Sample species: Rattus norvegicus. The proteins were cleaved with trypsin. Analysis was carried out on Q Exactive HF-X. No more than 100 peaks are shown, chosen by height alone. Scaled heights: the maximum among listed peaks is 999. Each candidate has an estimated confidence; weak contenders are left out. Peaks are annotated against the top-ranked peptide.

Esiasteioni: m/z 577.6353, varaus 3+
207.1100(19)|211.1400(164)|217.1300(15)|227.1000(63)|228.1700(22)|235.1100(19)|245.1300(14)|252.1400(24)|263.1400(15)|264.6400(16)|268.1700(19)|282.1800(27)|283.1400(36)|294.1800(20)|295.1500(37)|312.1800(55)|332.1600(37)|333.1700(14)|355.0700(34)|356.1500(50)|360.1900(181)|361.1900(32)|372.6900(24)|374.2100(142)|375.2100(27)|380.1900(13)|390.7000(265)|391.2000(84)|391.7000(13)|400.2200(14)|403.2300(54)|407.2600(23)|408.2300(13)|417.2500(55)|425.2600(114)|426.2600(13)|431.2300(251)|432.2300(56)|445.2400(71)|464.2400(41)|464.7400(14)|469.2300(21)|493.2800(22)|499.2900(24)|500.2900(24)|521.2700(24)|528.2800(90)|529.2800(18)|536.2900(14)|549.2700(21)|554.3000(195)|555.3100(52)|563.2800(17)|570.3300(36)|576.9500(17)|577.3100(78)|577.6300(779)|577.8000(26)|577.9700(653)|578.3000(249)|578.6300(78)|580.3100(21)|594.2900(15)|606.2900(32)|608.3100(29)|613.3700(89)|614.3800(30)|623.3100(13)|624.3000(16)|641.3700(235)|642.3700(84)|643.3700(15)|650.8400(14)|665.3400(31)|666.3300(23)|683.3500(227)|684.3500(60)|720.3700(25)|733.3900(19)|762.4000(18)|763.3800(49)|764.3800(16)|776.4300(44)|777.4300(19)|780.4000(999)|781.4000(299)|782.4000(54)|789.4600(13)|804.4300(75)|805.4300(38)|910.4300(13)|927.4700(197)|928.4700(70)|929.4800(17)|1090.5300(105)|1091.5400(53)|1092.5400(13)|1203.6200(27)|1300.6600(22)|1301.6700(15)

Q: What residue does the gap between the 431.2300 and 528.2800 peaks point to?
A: The peaks are 97.0500 apart, matching proline (P) with residue mass 97.0528.

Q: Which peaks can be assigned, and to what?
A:
780.4000	y(6)
781.4000	y(6) 13C
390.7000	y(6)^2
431.2300	b(4)
641.3700	b(6)
683.3500	y(5)
927.4700	y(7)
554.3000	y(4)
360.1900	b(3)
374.2100	int PLY
425.2600	y(3)
1090.5300	y(8)
528.2800	b(5)
613.3700	a(6)
391.2000	y(6)^2 13C
642.3700	b(6) 13C
804.4300	b(7)
928.4700	y(7) 13C
684.3500	y(5) 13C
432.2300	b(4) 13C
312.1800	y(2)
782.4000	y(6) 13C2
1091.5400	y(8) 13C
763.3800	y(6)-17
776.4300	a(7)
464.2400	y(7)^2
805.4300	b(7) 13C
295.1500	y(2)-17
332.1600	int YAP
606.2900	int PEELH
361.1900	b(3) 13C
665.3400	y(5)-18
282.1800	int APL
375.2100	int PLY 13C
1203.6200	y(9)
500.2900	a(5)
666.3300	y(5)-17
1300.6600	y(10)
469.2300	int PEEL
777.4300	a(7) 13C
235.1100	int YA
529.2800	b(5) 13C
762.4000	y(6)-18
929.4800	y(7) 13C2
764.3800	y(6)-17 13C
643.3700	b(6) 13C2
1301.6700	y(10) 13C
263.1400	int VY
333.1700	y(5)-18^2
245.1300	int FP
536.2900	y(4)-18
464.7400	y(7)^2 13C
650.8400	y(10)^2
391.7000	y(6)^2 13C2
408.2300	y(3)-17
910.4300	y(7)-17
426.2600	y(3) 13C
1092.5400	y(8) 13C2

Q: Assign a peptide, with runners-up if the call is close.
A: {"PVYAPLYFPEELHR": 0.99}

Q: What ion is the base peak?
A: That peak, m/z 780.4000, is y(6): the last 6 residues (PEELHR), charge 1+.

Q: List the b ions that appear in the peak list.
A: b3, b4, b5, b6 and b7.

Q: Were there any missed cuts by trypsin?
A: No site was missed.

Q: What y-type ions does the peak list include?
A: y2, y3, y4, y5, y6, y7, y8, y9 and y10.